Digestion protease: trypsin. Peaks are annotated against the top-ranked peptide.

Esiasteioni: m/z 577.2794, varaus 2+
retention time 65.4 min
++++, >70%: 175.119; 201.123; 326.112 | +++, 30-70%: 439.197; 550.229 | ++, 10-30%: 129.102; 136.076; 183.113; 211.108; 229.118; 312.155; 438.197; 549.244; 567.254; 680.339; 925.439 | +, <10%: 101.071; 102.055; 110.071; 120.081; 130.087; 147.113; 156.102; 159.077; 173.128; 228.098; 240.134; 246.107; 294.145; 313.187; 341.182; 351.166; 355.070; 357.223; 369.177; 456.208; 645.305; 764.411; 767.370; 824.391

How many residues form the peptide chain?
It has 10 residues.

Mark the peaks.
  175.119 y1 +R
  326.112 y2 +C[Trioxidation]
  439.197 y3 +L
  567.254 y4 +Q
  680.339 y5 +I
  767.370 y6 +S
  824.391 y7 +G
  925.439 y8 +T
  229.118 b2 +EV
  549.244 y4-H2O
  550.229 y4-NH3
  211.108 b2-H2O
  312.155 b3-H2O
  369.177 b4-H2O
  456.208 b5-H2O
  102.055 a1
  201.123 a2
  159.077 TG internal
  228.098 TGS-H2O internal
  246.107 TGS internal
  101.071 immonium Q

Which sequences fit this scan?
EVTGSIQLC[Trioxidation]R (confidence 0.90)

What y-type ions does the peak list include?
y1, y2, y3, y4, y5, y6, y7 and y8.